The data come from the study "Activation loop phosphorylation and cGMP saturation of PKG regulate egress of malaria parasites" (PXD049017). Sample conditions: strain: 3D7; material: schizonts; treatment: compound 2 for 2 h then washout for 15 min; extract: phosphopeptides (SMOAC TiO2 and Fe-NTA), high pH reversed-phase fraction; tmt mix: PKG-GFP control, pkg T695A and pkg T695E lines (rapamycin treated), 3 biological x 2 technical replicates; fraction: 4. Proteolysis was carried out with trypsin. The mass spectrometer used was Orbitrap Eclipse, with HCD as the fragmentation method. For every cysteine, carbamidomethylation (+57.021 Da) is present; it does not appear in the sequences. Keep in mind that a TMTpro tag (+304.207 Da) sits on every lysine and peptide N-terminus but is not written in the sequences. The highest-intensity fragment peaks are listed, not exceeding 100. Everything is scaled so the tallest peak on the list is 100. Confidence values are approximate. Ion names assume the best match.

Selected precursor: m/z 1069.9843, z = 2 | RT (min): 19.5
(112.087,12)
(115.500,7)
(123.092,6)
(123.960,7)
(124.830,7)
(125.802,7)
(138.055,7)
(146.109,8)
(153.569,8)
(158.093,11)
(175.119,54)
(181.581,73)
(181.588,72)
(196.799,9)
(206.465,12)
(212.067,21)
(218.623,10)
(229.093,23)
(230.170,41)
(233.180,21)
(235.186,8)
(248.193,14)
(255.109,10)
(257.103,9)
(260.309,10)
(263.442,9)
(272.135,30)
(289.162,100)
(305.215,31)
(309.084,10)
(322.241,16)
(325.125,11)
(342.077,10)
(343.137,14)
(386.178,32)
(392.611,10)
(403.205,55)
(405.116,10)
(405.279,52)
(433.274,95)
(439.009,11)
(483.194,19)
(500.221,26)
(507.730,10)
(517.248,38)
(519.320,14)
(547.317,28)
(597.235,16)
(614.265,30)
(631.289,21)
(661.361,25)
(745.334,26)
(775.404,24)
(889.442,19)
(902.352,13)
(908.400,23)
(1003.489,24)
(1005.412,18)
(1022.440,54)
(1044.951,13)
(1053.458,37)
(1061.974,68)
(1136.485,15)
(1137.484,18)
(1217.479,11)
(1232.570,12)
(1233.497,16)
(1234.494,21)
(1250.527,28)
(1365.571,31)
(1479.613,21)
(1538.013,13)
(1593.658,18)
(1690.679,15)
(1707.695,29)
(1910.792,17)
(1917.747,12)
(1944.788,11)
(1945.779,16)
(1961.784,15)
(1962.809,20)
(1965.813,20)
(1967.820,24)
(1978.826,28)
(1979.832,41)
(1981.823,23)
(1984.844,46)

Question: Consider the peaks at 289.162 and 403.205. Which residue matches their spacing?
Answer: A residue mass of 114.043, that of asparagine (N), matches the observed gap of 114.043.

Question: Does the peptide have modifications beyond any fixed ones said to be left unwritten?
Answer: No, none to report.

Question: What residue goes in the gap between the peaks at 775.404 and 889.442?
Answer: The residue matching the gap of 114.038 is asparagine (N), residue mass 114.043.

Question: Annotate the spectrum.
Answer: y1+ (175.119) | y2+ (289.162) | y3+ (403.205) | y4+ (517.248) | y5+ (631.289) | y6+ (745.334) | y7+ (908.400) | y8+ (1022.440) | y9+ (1136.485) | y10+ (1250.527) | b1+ (433.274) | b2+ (547.317) | b3+ (661.361) | b4+ (775.404) | b5+ (889.442) | b6+ (1003.489) | y1-NH3+ (158.093) | y2-NH3+ (272.135) | y3-NH3+ (386.178) | y4-NH3+ (500.221) | y5-NH3+ (614.265) | y8-NH3+ (1005.412) | y10-NH3+ (1233.497) | a1+ (405.279) | a2+ (519.320) | int NN (229.093) | int NNN (343.137) | immonium R-NH3 (112.087) | whole tag (305.215) | y9+ isotope (1137.484) | y10-NH3+ isotope (1234.494)

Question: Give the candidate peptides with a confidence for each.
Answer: {"QNNNNNNNYNNNNNR": "99%"}

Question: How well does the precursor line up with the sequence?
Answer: Calculated m/z 1069.9852 implies an error of -0.8 ppm.

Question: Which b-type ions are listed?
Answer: b1, b2, b3, b4, b5 and b6.

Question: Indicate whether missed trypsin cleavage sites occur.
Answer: It has none.